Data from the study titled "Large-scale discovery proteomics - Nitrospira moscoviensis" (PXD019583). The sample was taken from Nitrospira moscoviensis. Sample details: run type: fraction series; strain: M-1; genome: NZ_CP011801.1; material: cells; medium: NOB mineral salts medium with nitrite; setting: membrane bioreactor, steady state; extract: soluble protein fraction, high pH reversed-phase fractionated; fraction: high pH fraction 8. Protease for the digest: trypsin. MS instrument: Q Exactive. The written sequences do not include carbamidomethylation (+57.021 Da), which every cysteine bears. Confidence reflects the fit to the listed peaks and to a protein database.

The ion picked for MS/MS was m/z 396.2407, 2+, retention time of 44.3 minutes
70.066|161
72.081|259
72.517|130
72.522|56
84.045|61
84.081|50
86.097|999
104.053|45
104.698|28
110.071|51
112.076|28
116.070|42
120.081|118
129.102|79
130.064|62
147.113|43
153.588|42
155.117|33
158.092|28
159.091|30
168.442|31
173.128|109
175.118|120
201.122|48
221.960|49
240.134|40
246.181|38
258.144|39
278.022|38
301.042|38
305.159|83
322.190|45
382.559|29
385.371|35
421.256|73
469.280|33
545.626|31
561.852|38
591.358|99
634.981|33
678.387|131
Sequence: LSGLVFR
Probability: 99%
Mods: none
Elemental formula: C37H62N10O9
Precursor error: -4.1 ppm
Intensity explained: 62%
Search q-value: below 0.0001
Precursor neutral mass: 790.467 Da
Explained peaks: Imm-V 72.081, Imm-L/I 86.097, Imm-F 120.081, y1-17 158.092, a2 173.128, y1 175.118, b2 201.122, b3-18 240.134, b3 258.144, y2-17 305.159, y2 322.190, y3 421.256, y5 591.358, y6 678.387